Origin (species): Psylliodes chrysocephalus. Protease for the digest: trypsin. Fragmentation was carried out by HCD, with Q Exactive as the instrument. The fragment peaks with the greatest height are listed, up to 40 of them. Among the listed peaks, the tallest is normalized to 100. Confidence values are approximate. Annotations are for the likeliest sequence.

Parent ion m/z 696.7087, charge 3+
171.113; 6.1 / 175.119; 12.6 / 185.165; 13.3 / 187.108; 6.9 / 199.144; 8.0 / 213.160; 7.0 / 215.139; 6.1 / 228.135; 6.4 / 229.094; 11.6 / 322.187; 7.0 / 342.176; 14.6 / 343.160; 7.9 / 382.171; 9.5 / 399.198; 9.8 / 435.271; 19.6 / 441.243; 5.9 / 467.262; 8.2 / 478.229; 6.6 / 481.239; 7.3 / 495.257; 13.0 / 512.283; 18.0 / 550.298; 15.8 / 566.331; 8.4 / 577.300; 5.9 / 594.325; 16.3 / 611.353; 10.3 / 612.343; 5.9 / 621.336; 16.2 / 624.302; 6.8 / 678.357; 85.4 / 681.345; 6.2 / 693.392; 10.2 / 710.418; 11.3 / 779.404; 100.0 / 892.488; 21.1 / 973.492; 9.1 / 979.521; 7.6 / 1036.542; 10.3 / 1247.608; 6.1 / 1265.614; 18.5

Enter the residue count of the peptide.
21 residues in total.

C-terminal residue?
Arginine, written R.

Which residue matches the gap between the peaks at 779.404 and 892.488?
The distance between the peaks is 113.084, which fits the residue mass of leucine or isoleucine (L/I), 113.084.

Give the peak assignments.
779.404 [y7], 678.357 [y6], 892.488 [y8], 435.271 [y3], 1265.614 [y13], 512.283 [b5], 594.325 [b6-NH3], 621.336 [y5], 550.298 [y4], 342.176 [INN internal], 185.165 [LV-CO internal], 495.257 [b5-NH3], 175.119 [y1], 229.094 [NN internal], 710.418 [b7], 611.353 [b6], 1036.542 [y10], 693.392 [b7-NH3], 399.198 [b4], 382.171 [b4-NH3], 199.144 [VV internal], 343.160 [IGGD internal], 979.521 [y9], 322.187 [y2], 213.160 [LV internal], 624.302 [y13-H2O++], 228.135 [IN internal], 681.345 [y14-NH3++], 1247.608 [y13-H2O], 215.139 [LT internal], 171.113 [b2], 441.243 [NNLV internal]

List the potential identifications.
1. GINNLVVIGGDGSLTGADLFR - 99%

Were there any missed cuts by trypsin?
No missed cleavages.

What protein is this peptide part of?
ATP-dependent 6-phosphofructokinase (PSYICH_LOCUS2601, A0A9P0CLU4), residues 115 to 135.